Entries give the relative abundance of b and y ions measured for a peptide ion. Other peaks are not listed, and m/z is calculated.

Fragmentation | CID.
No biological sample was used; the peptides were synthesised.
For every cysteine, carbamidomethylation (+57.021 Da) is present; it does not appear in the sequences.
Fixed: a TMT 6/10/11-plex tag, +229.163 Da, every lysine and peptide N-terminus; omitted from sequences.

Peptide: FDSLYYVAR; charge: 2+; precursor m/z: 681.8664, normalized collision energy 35
246.156 2 y2
345.224 3 y3
377.239 11 b1
492.266 96 b2
493.751 12 y8^2+
508.288 8 y4
579.298 10 b3
671.351 8 y5
692.382 22 b4
784.435 8 y6
855.445 57 b5
871.467 100 y7
986.494 27 y8
1018.508 43 b6
1117.577 27 b7
1188.614 25 b8

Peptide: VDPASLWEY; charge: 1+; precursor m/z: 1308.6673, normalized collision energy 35
444.266 66 b2
497.203 1 y3
541.318 2 b3
612.355 12 b4
699.387 20 b5
812.472 45 b6
865.409 19 y7
980.436 5 y8
998.551 54 b7
1127.593 100 b8

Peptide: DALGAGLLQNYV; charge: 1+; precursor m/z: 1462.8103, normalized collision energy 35
416.234 6 b2
529.318 20 b3
586.340 36 b4
636.335 1 y5
657.377 48 b5
714.398 77 b6
827.482 100 b7
934.499 6 y9
940.567 88 b8
1047.583 4 y10
1068.625 82 b9
1118.620 8 y11
1182.668 94 b10
1345.731 92 b11

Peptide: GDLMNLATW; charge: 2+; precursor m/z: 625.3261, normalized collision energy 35
205.097 36 y1
306.145 75 y2
377.182 20 y3
402.219 2 b2
490.266 8 y4
515.303 27 b3
604.309 36 y5
646.343 15 b4
735.349 2 y6
760.386 20 b5
873.470 39 b6
944.507 100 b7
1045.555 75 b8

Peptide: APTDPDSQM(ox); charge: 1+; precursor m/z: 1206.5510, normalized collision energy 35
499.308 2 b3
593.224 6 y5
614.335 100 b4
708.250 1 y6
826.414 36 b6
906.351 23 y8
913.446 4 b7
1041.505 12 b8

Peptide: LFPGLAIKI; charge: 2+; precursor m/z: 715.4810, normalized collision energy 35
343.254 22 b1
422.297 1 y6^2+
489.360 12 y2
490.323 33 b2
544.357 11 y8^2+
587.375 6 b3
602.444 48 y3
644.397 12 b4
649.934 100 b8^2+
673.481 22 y4
757.481 4 b5
786.565 3 y5
828.518 4 b6
843.586 4 y6
940.639 45 y7
941.602 24 b7
1087.708 17 y8

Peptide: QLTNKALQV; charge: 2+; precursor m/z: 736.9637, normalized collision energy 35
358.229 10 b1
359.229 3 y3
471.313 6 b2
501.811 2 y7^2+
522.334 17 b5^2+
558.353 35 y8^2+
572.361 5 b3
614.395 61 b7^2+
678.424 100 b8^2+
686.403 5 b4
787.524 4 y5
901.567 5 y6
1002.615 8 y7
1043.661 2 b5
1114.698 2 b6
1115.699 11 y8
1227.782 5 b7

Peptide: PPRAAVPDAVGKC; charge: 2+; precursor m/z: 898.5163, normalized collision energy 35
517.303 2 b8^2+
536.306 6 y2
537.794 4 y8^2+
552.822 2 b9^2+
580.377 3 b3
593.328 17 y3
602.356 1 b10^2+
608.831 1 y10^2+
630.867 2 b11^2+
651.414 2 b4
686.882 3 y11^2+
692.396 6 y4
722.451 5 b5
735.408 3 y12^2+
763.433 90 y5
809.496 66 b12^2+
821.519 34 b6
878.460 5 y6
918.572 2 b7
975.513 33 y7
1033.599 100 b8
1074.582 5 y8
1104.636 4 b9
1145.619 3 y9
1203.705 11 b10
1216.656 7 y10
1260.726 6 b11
1469.810 2 y12

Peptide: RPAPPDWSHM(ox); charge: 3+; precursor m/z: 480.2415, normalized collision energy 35
166.053 18 y1
303.112 9 y2
432.250 100 b6^2+
443.182 14 y7^2+
525.290 18 b7^2+
554.361 5 b3
568.806 86 b8^2+
576.224 14 y4
637.336 95 b9^2+

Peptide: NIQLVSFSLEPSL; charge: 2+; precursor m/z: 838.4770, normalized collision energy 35
316.187 42 y3
445.229 6 y4
457.297 2 b2
558.313 1 y5
585.356 3 b3
645.345 13 y6
698.440 5 b4
792.414 11 y7
797.508 35 b5
879.446 20 y8
884.540 5 b6
978.514 2 y9
1031.609 20 b7
1091.598 1 y10
1118.641 4 b8
1219.657 1 y11
1231.725 12 b9
1332.741 1 y12
1360.767 100 b10

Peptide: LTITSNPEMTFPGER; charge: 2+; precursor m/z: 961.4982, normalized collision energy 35
343.254 32 b1
361.183 2 y3
444.302 39 b2
458.236 40 y4
557.386 37 b3
589.269 9 y10^2+
605.304 21 y5
658.434 35 b4
683.309 7 y12^2+
706.352 19 y6
739.851 2 y13^2+
745.466 28 b5
790.375 12 y14^2+
837.392 61 y7
859.509 84 b6
966.435 4 y8
1063.488 100 y9
1085.604 40 b8
1177.531 30 y10
1216.645 18 b9
1264.563 49 y11
1317.692 23 b10
1365.610 81 y12
1464.761 26 b11
1478.694 33 y13
1561.813 7 b12
1579.742 75 y14
1618.835 2 b13
1747.877 21 b14

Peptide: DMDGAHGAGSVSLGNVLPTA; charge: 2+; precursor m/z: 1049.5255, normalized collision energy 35
345.197 5 b1
401.239 2 y4
476.238 1 b2
564.751 1 b10^2+
591.265 11 b3
614.351 2 y6
648.286 4 b4
657.801 3 b12^2+
671.372 2 y7
714.343 4 b13^2+
719.323 4 b5
725.886 2 y16^2+
742.854 5 b14^2+
784.456 2 y8
799.875 26 b15^2+
811.910 2 y18^2+
849.409 100 b16^2+
856.382 12 b6
871.488 4 y9
877.431 4 y19^2+
905.951 98 b17^2+
913.404 6 b7
954.478 7 b18^2+
970.557 6 y10
984.441 8 b8
1005.002 24 b19^2+
1114.610 2 y12
1128.494 2 b10
1185.647 1 y13
1227.562 9 b11
1242.669 3 y14
1314.595 2 b12
1379.728 2 y15
1427.679 5 b13
1450.765 2 y16
1484.700 1 b14
1507.786 4 y17
1598.743 2 b15
1697.811 3 b16
1753.854 2 y19
1810.896 6 b17